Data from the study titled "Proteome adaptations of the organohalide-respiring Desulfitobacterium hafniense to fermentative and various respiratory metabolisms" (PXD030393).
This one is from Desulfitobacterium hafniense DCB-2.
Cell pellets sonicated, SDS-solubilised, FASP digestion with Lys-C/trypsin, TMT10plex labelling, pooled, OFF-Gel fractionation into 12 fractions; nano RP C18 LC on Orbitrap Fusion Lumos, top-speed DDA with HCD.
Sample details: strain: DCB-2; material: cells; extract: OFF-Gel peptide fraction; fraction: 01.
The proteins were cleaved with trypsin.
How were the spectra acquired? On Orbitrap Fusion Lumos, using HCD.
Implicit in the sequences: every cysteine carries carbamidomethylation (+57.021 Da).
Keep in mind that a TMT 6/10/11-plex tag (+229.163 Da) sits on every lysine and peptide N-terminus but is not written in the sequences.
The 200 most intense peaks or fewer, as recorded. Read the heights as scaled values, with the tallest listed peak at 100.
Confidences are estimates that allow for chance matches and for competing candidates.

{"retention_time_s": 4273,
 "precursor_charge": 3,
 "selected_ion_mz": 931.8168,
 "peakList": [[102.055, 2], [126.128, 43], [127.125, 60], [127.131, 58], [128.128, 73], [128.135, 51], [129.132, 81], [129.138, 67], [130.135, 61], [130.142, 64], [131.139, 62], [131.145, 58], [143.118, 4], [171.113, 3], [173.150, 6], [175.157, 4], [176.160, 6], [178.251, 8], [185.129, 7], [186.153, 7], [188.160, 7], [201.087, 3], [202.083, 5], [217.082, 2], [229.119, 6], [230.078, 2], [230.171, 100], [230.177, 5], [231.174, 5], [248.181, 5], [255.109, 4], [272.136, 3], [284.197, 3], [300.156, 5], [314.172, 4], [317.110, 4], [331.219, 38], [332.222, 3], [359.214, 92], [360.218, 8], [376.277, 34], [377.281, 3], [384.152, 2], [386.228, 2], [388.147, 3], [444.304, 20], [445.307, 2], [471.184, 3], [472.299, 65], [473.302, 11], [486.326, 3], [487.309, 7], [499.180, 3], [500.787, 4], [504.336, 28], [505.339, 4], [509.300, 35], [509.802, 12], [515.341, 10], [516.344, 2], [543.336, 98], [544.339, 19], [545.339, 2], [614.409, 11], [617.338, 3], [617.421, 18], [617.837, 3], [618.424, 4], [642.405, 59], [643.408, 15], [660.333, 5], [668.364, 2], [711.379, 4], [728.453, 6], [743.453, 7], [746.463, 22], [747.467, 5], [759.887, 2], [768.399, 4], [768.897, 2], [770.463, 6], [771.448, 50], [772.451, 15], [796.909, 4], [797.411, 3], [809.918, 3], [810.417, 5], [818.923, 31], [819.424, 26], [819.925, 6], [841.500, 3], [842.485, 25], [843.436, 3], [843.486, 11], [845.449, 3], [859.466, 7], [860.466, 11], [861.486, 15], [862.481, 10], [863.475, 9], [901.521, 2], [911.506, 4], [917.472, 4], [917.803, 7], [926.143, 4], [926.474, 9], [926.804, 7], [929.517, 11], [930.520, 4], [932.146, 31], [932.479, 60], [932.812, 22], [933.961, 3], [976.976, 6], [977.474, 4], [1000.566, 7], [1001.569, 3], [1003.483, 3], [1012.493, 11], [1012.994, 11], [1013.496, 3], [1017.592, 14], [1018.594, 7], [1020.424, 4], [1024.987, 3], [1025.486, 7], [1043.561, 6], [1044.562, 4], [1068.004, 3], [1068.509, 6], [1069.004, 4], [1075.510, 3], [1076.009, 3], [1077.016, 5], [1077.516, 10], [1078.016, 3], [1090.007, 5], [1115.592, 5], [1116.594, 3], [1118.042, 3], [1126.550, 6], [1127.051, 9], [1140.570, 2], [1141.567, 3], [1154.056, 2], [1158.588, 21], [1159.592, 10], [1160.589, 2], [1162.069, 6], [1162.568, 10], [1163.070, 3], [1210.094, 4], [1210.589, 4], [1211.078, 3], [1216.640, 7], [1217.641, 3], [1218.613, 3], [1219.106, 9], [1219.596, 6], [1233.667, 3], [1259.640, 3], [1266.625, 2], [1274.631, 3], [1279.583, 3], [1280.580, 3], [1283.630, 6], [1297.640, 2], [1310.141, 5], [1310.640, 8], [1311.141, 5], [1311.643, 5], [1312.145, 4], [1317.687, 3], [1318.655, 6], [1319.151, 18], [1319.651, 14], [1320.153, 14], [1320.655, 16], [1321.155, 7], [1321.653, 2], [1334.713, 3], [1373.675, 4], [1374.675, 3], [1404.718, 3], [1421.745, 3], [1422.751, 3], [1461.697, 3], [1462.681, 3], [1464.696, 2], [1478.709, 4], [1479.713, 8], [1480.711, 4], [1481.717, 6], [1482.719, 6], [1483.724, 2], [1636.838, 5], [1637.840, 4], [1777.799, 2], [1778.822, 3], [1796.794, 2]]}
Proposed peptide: ELAVQASNDTNSTTDRDEIQK (very high)
Modified residues: only the fixed ones
Theoretical neutral mass: 2792.4194 Da
Protein's organism: Desulfitobacterium hafniense
Observed mass: 2792.429 Da
Residues the ladder does not order: S7-D9, T14-D15
Explained peaks:
mz,ion
376.277,y1 +K
504.336,y2 +Q
617.421,y3 +I
746.463,y4 +E
861.486,y5 +D
1017.592,y6 +R
509.300,y6^2
1233.667,y8 +TD
617.338,y8^2
1334.713,y9 +T
1421.745,y10 +S
711.379,y10^2
768.399,y11^2 +N
1636.838,y12 +T
818.923,y12^2
976.976,y15^2 +SND
1012.493,y16^2 +A
359.214,b1 +E
472.299,b2 +L
543.336,b3 +A
642.405,b4 +V
770.463,b5 +Q
841.500,b6 +A
486.326,y2-18
487.309,y2-17
728.453,y4-18
1000.566,y6-17
500.787,y6-17^2
1115.592,y7-17
1216.640,y8-17
1317.687,y9-17
1404.718,y10-17
759.887,y11-17^2
809.918,y12-18^2
810.417,y12-17^2
1003.483,y16-18^2
1068.004,y17-17^2
911.506,b7-17
1140.570,b9-17
331.219,a1
444.304,a2
515.341,a3
614.409,a4
926.143,prec-17^3
143.118,int(AV-28)
171.113,int(AV)
185.129,int(LA)
202.083,int(SN)
217.082,int(DT)
230.078,int(ND)
272.136,int(DR)
284.197,int(LAV)
317.110,int(SND)
388.147,int(ASND)
102.055,immonium E
230.171,intact tag
126.128,reporter ion
127.125,reporter ion
127.131,reporter ion
128.128,reporter ion
128.135,reporter ion
129.132,reporter ion
129.138,reporter ion
130.135,reporter ion
130.142,reporter ion
131.139,reporter ion
131.145,reporter ion
231.174,intact tag M+1
332.222,a1 M+1
360.218,b1 M+1
377.281,y1 M+1
445.307,a2 M+1
473.302,b2 M+1
505.339,y2 M+1
509.802,y6^2 M+1
516.344,a3 M+1
544.339,b3 M+1
545.339,b3 M+2
617.837,y8^2 M+1
618.424,y3 M+1
643.408,b4 M+1
747.467,y4 M+1
768.897,y11^2 M+1
819.424,y12^2 M+1
819.925,y12^2 M+2
926.474,prec-17^3 M+1
926.804,prec-17^3 M+2
977.474,y15^2 M+1
1001.569,y6-17 M+1
1012.994,y16^2 M+1
1013.496,y16^2 M+2
1018.594,y6 M+1
1068.509,y17-17^2 M+1
1069.004,y17-17^2 M+2
1116.594,y7-17 M+1
1141.567,b9-17 M+1
1217.641,y8-17 M+1
1422.751,y10 M+1
1637.840,y12 M+1